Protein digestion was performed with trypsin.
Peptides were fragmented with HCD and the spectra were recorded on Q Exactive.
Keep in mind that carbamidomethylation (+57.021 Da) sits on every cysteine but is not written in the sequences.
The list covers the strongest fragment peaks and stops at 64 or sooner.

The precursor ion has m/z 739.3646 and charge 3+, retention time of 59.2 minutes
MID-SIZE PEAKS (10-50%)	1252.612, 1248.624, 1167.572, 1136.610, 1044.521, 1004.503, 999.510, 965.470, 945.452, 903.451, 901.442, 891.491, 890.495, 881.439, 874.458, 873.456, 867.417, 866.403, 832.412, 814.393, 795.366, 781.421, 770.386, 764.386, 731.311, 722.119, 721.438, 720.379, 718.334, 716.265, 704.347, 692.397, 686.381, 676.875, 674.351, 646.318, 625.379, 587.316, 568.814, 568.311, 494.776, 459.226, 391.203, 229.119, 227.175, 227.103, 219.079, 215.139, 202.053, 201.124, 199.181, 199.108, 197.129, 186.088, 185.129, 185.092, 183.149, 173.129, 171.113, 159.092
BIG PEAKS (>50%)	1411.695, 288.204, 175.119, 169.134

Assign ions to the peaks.
175.119 → y1 +R
288.204 → y2 +I
646.318 → y5 +NED
832.412 → y7 +SV
903.451 → y8 +A
1004.503 → y9 +T
1167.572 → y10 +Y
1411.695 → y12 +PF
770.386 → y13^2+ +K
901.442 → y15^2+ +FD
999.510 → y17^2+ +PV
219.079 → b2 +AM[Oxidation]
814.393 → y7-18
459.226 → internal PVFD
587.316 → internal PVFDK

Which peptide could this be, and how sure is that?
AM[Oxidation]PVFDKPFYTASVNEDIR - 99%

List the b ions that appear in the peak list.
b2.

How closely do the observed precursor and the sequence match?
Expected m/z 739.3613; deviation +4.5 ppm.